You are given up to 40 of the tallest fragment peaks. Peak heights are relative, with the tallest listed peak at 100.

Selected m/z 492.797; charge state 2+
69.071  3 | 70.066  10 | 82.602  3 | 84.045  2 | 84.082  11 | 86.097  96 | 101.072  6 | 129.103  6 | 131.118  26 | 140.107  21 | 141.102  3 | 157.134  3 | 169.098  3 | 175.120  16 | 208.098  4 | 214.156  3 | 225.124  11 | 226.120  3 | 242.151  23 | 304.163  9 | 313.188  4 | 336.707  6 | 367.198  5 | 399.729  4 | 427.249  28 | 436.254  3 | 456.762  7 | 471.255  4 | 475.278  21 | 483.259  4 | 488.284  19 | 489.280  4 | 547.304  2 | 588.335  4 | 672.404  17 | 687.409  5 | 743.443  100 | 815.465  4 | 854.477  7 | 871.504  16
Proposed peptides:
1. IQAK(+56.03)K(+56.03)ER (confidence 90%)
Theoretical neutral mass: 983.5764 Da
Backbone bonds with an ion: 6 of 6
Fragment matches: 175.12 = y1; 304.16 = y2; 488.28 = y3; 672.40 = y4; 336.71 = y4^2; 743.44 = y5; 871.50 = y6; 436.25 = y6^2; 242.15 = b2; 313.19 = b3; 471.26 = y3-NH3; 854.48 = y6-NH3; 427.25 = y6-H2O^2; 225.12 = b2-NH3; 214.16 = a2; 84.05 = imm(E-H2O); 86.10 = imm(L/I); 101.07 = imm(Q)

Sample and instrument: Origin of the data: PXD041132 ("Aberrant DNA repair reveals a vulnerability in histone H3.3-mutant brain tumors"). Sample source (organism): Homo sapiens. Conditions of this sample: strain: U2OS; material: cells (histone gel bands from total extract). For digestion, trypsin was used. Mass spectrometer: Q Exactive HF. Fragmentation method: HCD.